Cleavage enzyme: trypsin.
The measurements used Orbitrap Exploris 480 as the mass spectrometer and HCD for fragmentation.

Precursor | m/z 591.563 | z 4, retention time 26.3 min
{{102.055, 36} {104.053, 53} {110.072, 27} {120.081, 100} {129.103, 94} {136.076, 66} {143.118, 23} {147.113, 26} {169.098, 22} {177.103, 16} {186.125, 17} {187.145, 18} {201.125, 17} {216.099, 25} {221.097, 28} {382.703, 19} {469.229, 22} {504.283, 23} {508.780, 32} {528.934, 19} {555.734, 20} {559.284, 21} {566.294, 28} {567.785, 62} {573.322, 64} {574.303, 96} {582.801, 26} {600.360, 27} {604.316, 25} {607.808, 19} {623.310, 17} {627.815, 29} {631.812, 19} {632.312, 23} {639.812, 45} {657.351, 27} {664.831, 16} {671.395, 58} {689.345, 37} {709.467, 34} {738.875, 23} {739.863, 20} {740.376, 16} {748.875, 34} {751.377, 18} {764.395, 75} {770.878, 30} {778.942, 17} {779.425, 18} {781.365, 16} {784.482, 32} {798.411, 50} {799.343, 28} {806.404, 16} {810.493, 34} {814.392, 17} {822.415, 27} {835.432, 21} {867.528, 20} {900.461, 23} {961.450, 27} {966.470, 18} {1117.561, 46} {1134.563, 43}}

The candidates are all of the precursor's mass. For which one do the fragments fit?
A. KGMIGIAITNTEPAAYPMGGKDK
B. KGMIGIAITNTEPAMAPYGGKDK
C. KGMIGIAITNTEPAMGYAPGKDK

B.

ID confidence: 99%
Labelled peaks:
- 147.113: y1
- 504.283: y5
- 764.395: y7
- 382.703: y7²⁺
- 835.432: y8
- 966.470: y9
- 1134.563: y11
- 567.785: y11²⁺
- 632.312: y12²⁺
- 739.863: y14²⁺
- 186.125: b2
- 600.360: b6
- 671.395: b7
- 784.482: b8
- 129.103: y1-H2O
- 1117.561: y11-NH3
- 559.284: y11-NH3²⁺
- 623.310: y12-H2O²⁺
- 781.365: y15-H2O²⁺
- 169.098: b2-NH3
- 867.528: b9-H2O
- 102.055: imm(E)
- 104.053: imm(M)
- 136.076: imm(Y)